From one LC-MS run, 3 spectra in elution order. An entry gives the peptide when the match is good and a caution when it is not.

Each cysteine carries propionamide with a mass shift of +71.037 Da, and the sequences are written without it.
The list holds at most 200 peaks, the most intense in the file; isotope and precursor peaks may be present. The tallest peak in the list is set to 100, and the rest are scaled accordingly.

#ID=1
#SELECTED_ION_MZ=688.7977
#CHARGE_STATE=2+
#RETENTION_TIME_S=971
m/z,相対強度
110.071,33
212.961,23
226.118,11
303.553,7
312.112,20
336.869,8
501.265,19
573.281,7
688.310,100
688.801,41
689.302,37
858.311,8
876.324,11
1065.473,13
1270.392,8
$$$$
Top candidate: HCNDSFTPQEK
Probability: 60%
Next best: none in contention
Peaks accounted for: 110.071 is imm(H) | 226.118 is internal PQ | 312.112 is b2 | 501.265 is y4 | 688.801 is p^2 | 689.302 is p^2 M+1 | 858.311 is b7-H2O | 876.324 is b7 | 1065.473 is y9

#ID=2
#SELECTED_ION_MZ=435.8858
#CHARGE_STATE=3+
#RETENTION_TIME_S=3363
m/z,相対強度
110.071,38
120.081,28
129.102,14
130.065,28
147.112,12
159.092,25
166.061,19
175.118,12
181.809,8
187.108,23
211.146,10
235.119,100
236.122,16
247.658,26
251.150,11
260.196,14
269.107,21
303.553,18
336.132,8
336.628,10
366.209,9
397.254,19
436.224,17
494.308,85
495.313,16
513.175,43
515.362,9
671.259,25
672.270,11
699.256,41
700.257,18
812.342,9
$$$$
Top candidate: HMEDWIPHLK
Probability: 99%
Next best: none in contention
Calculated monoisotopic mass: 1304.6336 Da
Taxon: Bos taurus
Peaks accounted for: 110.071 is imm(H) | 129.102 is y1-H2O | 147.112 is y1 | 159.092 is imm(W) | 211.146 is internal IP | 235.119 is internal PH | 236.122 is internal PH M+1 | 247.658 is y4^2 | 251.150 is internal HL | 260.196 is y2 | 269.107 is b2 | 397.254 is y3 | 494.308 is y4 | 495.313 is y4 M+1 | 513.175 is b4 | 671.259 is a5 | 699.256 is b5 | 700.257 is b5 M+1 | 812.342 is b6

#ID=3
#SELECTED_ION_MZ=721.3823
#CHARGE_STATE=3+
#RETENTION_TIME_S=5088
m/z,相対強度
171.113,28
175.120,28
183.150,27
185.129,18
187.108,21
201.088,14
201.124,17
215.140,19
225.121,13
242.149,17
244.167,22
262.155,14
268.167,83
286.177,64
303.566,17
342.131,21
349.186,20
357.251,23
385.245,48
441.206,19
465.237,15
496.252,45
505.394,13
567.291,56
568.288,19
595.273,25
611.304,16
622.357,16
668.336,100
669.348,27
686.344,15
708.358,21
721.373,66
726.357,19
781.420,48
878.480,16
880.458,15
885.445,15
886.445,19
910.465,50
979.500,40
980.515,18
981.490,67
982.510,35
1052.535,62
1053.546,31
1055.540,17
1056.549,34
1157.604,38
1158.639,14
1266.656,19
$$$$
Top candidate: VSVVPDEVATIAAEITAFSSR
Probability: 99%
Next best: none in contention
Calculated monoisotopic mass: 2161.1267 Da
Taxon: Bos taurus
Peaks accounted for: 171.113 is internal VA | 175.120 is y1 | 185.129 is internal IA | 187.108 is b2 | 201.088 is internal AE | 215.140 is internal TI | 262.155 is y2 | 268.167 is b3-H2O | 286.177 is b3 | 342.131 is internal PDE | 349.186 is y3 | 357.251 is a4 | 385.245 is b4 | 496.252 is y4 | 567.291 is y5 | 668.336 is y6 | 669.348 is y13^2 | 708.358 is b7-H2O | 726.357 is b7 | 781.420 is y7 | 880.458 is y17-H2O^2 | 910.465 is y8 | 979.500 is b10-H2O | 981.490 is y9 | 1052.535 is y10 | 1053.546 is y10 M+1 | 1266.656 is y12

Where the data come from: Derived from Bos taurus. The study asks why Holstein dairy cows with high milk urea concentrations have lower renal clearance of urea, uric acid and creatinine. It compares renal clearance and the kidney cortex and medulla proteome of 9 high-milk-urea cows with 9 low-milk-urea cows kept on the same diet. Recorded for this sample: strain: German Holstein; material: kidney cortex and medulla; medium: total mixed ration, 15% crude protein. Protease for the digest: trypsin. Acquisition was done on Q Exactive HF.